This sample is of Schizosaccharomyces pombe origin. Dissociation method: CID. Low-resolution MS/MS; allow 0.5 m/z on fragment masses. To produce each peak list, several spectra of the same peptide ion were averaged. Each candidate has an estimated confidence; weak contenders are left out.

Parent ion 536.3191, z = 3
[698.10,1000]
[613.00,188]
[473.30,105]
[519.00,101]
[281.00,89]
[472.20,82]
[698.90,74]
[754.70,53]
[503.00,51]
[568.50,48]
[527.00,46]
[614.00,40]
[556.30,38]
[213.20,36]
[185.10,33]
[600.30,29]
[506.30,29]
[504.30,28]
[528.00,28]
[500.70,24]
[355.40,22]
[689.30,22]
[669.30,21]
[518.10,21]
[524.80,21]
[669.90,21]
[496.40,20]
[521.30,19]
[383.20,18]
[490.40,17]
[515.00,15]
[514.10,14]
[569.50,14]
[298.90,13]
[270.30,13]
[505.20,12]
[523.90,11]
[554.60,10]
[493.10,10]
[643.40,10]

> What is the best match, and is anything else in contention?
VLGIIFHGGIQPSLR (prob. 0.99)

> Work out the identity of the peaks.
185.10 a2; 213.20 b2; 472.20 y4; 496.40 b5; 504.30 b10 2+; 556.30 y10 2+; 568.50 b11 2+; 600.30 y5; 613.00 y11 2+; 669.30 y12 2+; 698.10 y13 2+; 754.70 y14 2+

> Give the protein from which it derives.
GTPase-activating protein gyp7 (gyp7, Q9UUH7), residues 403 to 417.

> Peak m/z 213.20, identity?
m/z 213.20 is due to b2, that is, the first 2 residues (VL), charge 1+.

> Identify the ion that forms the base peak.
m/z 698.10 = y13 2+; the last 13 residues (GIIFHGGIQPSLR), charge 2+.